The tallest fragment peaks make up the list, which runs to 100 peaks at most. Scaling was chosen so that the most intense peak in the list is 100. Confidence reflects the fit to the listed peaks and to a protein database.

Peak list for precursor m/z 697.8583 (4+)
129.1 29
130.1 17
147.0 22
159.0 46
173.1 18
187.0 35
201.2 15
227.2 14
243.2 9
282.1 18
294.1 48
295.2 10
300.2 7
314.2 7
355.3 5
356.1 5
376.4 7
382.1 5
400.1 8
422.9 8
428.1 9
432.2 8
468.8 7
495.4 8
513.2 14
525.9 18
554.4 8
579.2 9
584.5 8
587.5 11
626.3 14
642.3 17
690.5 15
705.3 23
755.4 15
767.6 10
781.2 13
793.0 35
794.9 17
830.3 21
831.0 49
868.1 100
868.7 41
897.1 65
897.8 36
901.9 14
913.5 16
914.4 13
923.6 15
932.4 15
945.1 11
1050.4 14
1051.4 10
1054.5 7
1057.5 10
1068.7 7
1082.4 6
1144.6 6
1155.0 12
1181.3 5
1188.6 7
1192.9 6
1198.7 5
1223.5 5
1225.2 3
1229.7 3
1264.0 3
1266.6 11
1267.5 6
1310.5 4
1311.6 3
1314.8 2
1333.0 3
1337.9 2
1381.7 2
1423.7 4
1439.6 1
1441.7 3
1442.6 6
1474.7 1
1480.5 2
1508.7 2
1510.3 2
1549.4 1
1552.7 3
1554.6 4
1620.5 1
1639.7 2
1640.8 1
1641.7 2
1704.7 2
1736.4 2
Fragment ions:
147.0  y1 +K
294.1  y2 +F
913.5  y7
1050.4  y8 +H
525.9  y8^2
1266.6  y10 +SE
690.5  y11^2 +L
1508.7  y12 +E
755.4  y12^2
868.1  y14^2 +PE
579.2  y14^3
932.4  y15^2 +E
1057.5  y17^2 +HL
1188.6  y19^2 +FD
793.0  y19^3
897.1  y22^3 +SLL
187.0  b2 +VS
300.2  b3 +L
1054.5  b9
626.3  b16^3
129.1  y1-H2O
923.6  y15-H2O^2
282.1  b3-H2O
159.0  a2
705.3  b12^2 or y17^3
1051.4  y8 isotope
1267.5  y10 isotope
Ranking:
1. VSLLFDHLEPEELSEHLTYLEFK, 99%
Error: +1.2 ppm
Bond coverage: 14 of 22
Residues whose order the peaks leave open: F5-D6, H7-L8, P10-E11, S14-E15, L17-E21

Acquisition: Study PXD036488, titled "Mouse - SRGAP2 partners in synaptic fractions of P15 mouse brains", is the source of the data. Species of origin: Mus musculus. The sample: strain: Swiss; material: brain synaptic membrane fraction; time: postnatal day 15; extract: co-immunoprecipitation, on-bead tryptic digest. Enzymatic digestion was performed using trypsin. Mass spectrometer Orbitrap Fusion, fragmentation HCD. Fragment m/z values are accurate only to about 0.5.